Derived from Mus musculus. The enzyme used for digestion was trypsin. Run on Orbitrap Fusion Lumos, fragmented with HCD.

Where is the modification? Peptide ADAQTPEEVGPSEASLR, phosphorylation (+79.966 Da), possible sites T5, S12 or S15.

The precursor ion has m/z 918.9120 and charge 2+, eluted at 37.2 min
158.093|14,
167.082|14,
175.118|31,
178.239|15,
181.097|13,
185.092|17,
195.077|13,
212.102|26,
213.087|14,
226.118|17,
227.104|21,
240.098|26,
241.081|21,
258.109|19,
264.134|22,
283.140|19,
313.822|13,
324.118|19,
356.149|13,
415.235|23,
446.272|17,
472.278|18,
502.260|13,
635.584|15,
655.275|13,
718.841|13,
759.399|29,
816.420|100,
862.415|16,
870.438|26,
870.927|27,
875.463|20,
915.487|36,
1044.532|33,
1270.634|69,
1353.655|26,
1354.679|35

On the basis of y8 at 816.420, y9 at 915.487 and y12 at 1270.634, the site that fits is T5, not S12. The evidence from y8 at 816.420, y9 at 915.487 and y12 at 1270.634 fits T5 and not S15. T5 is the site: ADAQT[+79.9663]PEEVGPSEASLR.

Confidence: 90%
Fragment ions: 158.093: y1-NH3, 167.082: int PS-H2O, 175.118: y1, 185.092: int PS, 227.104: int PE, 240.098: b3-H2O, 258.109: b3, 446.272: y4, 759.399: y7, 816.420: y8, 915.487: y9, 1044.532: y10, 1270.634: y12, 1353.655: y13-H3PO4